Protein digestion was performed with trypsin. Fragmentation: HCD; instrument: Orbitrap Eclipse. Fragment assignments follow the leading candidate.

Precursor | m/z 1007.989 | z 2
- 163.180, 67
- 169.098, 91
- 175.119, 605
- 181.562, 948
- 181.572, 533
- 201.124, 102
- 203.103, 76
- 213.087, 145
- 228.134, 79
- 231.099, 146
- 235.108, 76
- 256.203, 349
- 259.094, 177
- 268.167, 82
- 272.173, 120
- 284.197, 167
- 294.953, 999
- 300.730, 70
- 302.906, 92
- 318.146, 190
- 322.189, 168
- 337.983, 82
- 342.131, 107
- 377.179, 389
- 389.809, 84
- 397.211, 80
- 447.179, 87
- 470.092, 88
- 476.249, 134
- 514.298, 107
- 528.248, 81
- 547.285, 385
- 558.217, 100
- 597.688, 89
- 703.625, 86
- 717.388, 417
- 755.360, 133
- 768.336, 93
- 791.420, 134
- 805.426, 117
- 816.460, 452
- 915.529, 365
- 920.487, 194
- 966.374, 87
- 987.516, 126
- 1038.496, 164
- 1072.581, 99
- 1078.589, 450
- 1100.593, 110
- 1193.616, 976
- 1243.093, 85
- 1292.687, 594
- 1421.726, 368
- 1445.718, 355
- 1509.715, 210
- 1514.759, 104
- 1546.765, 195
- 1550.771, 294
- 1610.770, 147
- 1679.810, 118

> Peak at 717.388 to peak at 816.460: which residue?
Observed difference: 99.072. Matching residue: valine (V). Residue mass: 99.068.

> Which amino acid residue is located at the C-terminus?
Arginine [R].

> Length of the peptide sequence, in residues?
17 residues in total.

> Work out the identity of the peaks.
1193.616 = y10 | 175.119 = y1 | 1292.687 = y11 | 816.460 = y7 | 1078.589 = y9 | 717.388 = y6 | 377.179 = y3 | 547.285 = y5 | 1421.726 = y12 | 915.529 = y8 | 1550.771 = y13 | 318.146 = b3-H2O | 259.094 = EE internal | 231.099 = TE internal | 213.087 = TE-H2O internal | 476.249 = y4 | 1679.810 = y14 | 203.103 = TE-CO internal | 235.108 = b2

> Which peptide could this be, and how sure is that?
FSTEEEVDYVVK(ac)AVSDR [99%]

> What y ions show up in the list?
y1, y3, y4, y5, y6, y7, y8, y9, y10, y11, y12, y13 and y14.

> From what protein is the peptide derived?
Cysteine desulfurase, mitochondrial (NFS1, P25374), residues 453 to 469.